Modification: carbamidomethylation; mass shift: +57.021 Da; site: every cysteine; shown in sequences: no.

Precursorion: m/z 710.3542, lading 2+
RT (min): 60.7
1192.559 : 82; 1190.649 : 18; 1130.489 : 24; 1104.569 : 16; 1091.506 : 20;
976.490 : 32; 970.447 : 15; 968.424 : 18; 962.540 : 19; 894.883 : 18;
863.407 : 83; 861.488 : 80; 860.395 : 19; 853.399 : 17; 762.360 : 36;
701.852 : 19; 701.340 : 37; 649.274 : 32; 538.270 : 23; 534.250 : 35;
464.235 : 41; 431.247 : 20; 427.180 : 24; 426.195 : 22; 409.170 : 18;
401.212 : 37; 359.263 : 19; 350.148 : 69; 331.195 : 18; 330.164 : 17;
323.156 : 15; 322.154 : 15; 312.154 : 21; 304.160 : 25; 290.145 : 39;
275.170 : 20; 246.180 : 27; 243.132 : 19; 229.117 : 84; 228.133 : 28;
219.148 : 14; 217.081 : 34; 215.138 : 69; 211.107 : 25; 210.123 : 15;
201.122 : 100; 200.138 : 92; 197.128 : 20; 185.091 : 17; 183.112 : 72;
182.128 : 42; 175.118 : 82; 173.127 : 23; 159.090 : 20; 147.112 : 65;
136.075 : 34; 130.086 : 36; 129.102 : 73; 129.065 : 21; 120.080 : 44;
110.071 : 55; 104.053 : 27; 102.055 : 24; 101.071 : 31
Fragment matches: 175.118 (y1) | 304.160 (y2) | 534.250 (y4) | 649.274 (y5) | 762.360 (y6) | 863.407 (y7) | 976.490 (y8) | 1091.506 (y9) | 1192.559 (y10) | 228.133 (b2) | 210.123 (b2-18) | 211.107 (b2-17) | 312.154 (b3-17) | 426.195 (b4-18) | 427.180 (b4-17) | 101.071 (a1) | 200.138 (a2) | 701.340 (p-18^2+) | 330.164 (int TDL) | 102.055 (E immonium)
Assignment: QVTDLTIDTEER
Assignment confidence: near certain
Alternative assignments: -
Mods: none; Molecular formula: C58H98N16O25; Calculated mass: 1418.6889 Da; Mass error: +3.5 ppm; Intensity explained: 34%; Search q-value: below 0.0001; From protein: Eukaryotic translation initiation factor 4 gamma 3 (EIF4G3, A0A671YG19); Species: Sparus aurata; Neutral mass: 1418.694 Da; Order not fixed by the main ion series: Q1-V2, T9-E10

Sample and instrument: Origin (species): Sparus aurata. Sample details: material: skin mucus; treatment: hypoxia. Cleaved with trypsin. Spectra from Q Exactive.